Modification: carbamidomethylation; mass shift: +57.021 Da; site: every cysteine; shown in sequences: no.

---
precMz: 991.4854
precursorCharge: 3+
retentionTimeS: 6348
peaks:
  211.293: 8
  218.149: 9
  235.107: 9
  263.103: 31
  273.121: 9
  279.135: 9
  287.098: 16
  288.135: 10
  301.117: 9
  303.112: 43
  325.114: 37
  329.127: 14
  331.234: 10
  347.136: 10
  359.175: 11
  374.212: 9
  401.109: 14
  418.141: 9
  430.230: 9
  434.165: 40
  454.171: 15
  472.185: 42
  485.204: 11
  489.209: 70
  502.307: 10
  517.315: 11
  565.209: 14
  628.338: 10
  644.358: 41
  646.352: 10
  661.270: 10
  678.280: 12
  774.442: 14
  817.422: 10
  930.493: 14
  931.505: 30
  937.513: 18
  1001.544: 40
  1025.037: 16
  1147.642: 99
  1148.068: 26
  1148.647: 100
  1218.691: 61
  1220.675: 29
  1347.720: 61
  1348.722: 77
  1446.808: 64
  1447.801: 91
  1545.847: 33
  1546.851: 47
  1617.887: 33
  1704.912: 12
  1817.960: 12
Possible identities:
  FDNGM(+15.99)ICATENSAVVEAPIYKEWLAK, 90%
PTMs: oxidation on M5; Molecular formula: C132H202N32O42S2; Calculated mass: 2971.4096 Da; Backbone bonds with an ion: 14 of 25; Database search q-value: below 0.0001; From protein: Aldehyde-alcohol dehydrogenase (adhE, A0AAX1K2M4); Protein's organism: Streptococcus mutans; Measured neutral mass: 2971.434 Da; Residues the ladder does not order: F1-D2, N3-G4, M5-E10, N11-A13, P18-I19, A25-K26
Ions assigned: 218.15 -> y2+, 235.11 -> a2+, 263.10 -> b2+, 273.12 -> internal NSA, 287.10 -> internal DNG, 331.23 -> y3+, 434.17 -> b4+, 517.32 -> y4+, 628.34 -> y5-H2O+, 646.35 -> y5+, 774.44 -> y6+, 817.42 -> internal PIYKEW, 937.51 -> y7+, 1147.64 -> y9+, 1148.65 -> y9+ 13C, 1218.69 -> y10+, 1347.72 -> y11+, 1348.72 -> y11+ 13C, 1446.81 -> y12+, 1447.80 -> y12+ 13C, 1545.85 -> y13+, 1546.85 -> y13+ 13C, 1817.96 -> y16+

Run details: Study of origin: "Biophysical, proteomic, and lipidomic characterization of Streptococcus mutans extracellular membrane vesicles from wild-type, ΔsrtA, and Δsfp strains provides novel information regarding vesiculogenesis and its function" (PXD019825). The sample material stems from Streptococcus mutans serotype C. Proteins were digested with trypsin. These spectra were measured on Q Exactive HF.